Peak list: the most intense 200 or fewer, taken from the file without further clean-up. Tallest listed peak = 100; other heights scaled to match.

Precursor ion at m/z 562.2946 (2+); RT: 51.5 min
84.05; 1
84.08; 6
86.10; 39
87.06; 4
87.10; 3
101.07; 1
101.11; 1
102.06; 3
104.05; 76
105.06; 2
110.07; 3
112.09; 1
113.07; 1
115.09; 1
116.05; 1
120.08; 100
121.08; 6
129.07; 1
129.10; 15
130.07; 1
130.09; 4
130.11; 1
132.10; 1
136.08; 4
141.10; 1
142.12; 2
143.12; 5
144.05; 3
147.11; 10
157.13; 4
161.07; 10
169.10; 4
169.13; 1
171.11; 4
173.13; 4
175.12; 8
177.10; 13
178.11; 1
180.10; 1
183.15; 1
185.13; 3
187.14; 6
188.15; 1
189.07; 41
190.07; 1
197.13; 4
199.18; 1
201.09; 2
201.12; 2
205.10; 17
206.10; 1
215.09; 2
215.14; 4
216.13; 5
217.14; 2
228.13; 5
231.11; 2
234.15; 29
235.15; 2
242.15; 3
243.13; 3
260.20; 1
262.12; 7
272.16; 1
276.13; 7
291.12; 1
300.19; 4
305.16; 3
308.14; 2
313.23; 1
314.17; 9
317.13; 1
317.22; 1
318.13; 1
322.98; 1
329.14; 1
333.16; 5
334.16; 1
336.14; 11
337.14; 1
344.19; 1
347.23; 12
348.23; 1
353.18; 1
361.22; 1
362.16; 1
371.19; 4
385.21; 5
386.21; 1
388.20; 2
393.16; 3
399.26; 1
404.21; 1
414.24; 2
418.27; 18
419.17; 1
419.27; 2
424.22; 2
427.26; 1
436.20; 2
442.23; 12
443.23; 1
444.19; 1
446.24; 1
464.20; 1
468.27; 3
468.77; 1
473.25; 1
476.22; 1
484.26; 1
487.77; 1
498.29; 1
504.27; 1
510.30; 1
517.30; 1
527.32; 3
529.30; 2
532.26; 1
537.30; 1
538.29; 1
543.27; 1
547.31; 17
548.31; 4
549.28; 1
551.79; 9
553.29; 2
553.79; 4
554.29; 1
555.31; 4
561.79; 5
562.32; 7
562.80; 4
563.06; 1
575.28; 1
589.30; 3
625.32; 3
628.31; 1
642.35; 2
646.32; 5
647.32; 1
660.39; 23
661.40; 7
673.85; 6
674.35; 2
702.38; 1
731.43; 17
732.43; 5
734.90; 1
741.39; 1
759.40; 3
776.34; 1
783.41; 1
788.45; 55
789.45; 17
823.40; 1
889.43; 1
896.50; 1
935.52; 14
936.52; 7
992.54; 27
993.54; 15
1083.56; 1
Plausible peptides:
1) MGFGALEAISK | near certain
Elemental formula: C50H82N12O15S
Calculated monoisotopic mass: 1122.5743 Da
Matched intensity: 78%
Backbone bonds with an ion: 10 of 10
Protein: Probable acetyl-CoA acetyltransferase (FRAAL3973, Q0RIQ2)
Position in protein: 287-297
Protein's organism: Frankia alni
Neutral mass: 1122.575 Da
Stretches of unproven order: none
Peak assignments: imm(E-H2O) 84.05, imm(K-NH3) 84.08, imm(L/I) 86.10, imm(L/I) isotope 87.10, GA-CO internal 101.07, imm(K) 101.11, imm(E) 102.06, imm(M) 104.05, imm(M) isotope 105.06, imm(F) 120.08, imm(F) isotope 121.08, GA internal 129.07, y1-H2O 129.10, y1-NH3 130.09, y1-H2O isotope 130.11, y1 147.11, AL-CO internal 157.13, a2 161.07, IS-CO internal 173.13, GF-CO internal 177.10, GF-CO internal isotope 178.11, AL internal 185.13, b2 189.07, b2 isotope 190.07, EA internal 201.09, IS internal 201.12, GF internal 205.10, GF internal isotope 206.10, LE-CO internal 215.14, y2-H2O 216.13, y2 234.15, y2 isotope 235.15, GAL internal 242.15, LE internal 243.13, GFG internal 262.12, AIS internal 272.16, FGA internal 276.13, a3 308.14, ALE internal 314.17, b3-H2O 318.13, GFGA internal 333.16, GFGA internal isotope 334.16, b3 336.14, b3 isotope 337.14, y3 347.23, y3 isotope 348.23, ALEA internal 385.21, ALEA internal isotope 386.21, b4 393.16, y4 418.27, y4 isotope 419.27, LEAI internal 427.26, y9++ 468.27, y9++ isotope 468.77, y10-H2O++ 487.77, y5-H2O 529.30, y5 547.31, y5 isotope 548.31, precursor-H2O++ 553.29, y6 660.39, y6 isotope 661.40, y7 731.43, y7 isotope 732.43, y8 788.45, y8 isotope 789.45, y9 935.52, y9 isotope 936.52, y10 992.54, y10 isotope 993.54

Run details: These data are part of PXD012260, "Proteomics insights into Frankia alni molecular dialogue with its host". The sample derives from Frankia alni ACN14a. Cleavage enzyme: trypsin. Analysis was carried out on Q Exactive.